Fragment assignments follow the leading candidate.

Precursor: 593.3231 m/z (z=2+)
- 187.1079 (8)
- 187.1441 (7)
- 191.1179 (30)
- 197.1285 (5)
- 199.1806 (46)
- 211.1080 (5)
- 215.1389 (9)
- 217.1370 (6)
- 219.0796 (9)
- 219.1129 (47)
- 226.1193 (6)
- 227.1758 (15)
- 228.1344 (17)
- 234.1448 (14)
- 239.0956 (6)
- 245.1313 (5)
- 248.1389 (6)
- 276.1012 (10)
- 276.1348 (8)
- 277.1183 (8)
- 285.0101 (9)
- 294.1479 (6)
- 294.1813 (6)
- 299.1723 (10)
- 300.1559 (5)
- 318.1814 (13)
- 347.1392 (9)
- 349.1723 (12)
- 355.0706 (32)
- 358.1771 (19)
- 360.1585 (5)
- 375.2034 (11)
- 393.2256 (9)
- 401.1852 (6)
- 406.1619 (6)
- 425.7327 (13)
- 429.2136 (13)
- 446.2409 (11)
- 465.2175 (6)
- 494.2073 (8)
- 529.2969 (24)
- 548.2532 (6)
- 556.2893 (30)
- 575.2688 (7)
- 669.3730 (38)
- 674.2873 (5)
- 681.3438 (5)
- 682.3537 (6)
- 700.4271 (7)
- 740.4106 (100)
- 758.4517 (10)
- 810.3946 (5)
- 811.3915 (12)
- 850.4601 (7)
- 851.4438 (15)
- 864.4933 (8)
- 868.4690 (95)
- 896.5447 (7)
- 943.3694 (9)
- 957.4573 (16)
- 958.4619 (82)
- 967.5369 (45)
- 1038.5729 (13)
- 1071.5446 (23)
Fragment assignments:
* 740.4106 = y6
* 868.4690 = y7
* 219.1129 = b2
* 967.5369 = y8
* 669.3730 = y5
* 556.2893 = y4
* 191.1179 = a2
* 228.1344 = int(VQ)
* 851.4438 = y7-NH3
* 429.2136 = b4-NH3
* 318.1814 = b3
* 1038.5729 = y9
* 446.2409 = b4
* 299.1723 = int(AVQ)
* 393.2256 = y3
Peptide: FAVQAIYAFR
ID confidence: 0.99
PTMs: none | Monoisotopic mass: 1184.6342 Da | Share of listed intensity explained: 46% | Bonds covered: 7 of 9 | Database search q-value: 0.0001 | Protein: General negative regulator of transcription subunit 1 (CDC39, P25655) | Location: 702-711 | Neutral mass: 1184.632 Da | Order not fixed by the main ion series: A8-R10

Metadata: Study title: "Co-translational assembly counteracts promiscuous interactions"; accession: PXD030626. Source species: Saccharomyces cerevisiae. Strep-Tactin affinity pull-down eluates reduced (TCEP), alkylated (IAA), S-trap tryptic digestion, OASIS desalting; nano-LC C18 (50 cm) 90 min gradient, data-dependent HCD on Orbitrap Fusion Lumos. Experimental condition: material: affinity pull-down eluate. Proteolysis was carried out with trypsin. The experiment used Orbitrap Fusion Lumos as its mass spectrometer. Peaks come from MaxQuant's processed lists, in which most multiply charged fragments are given as 1+.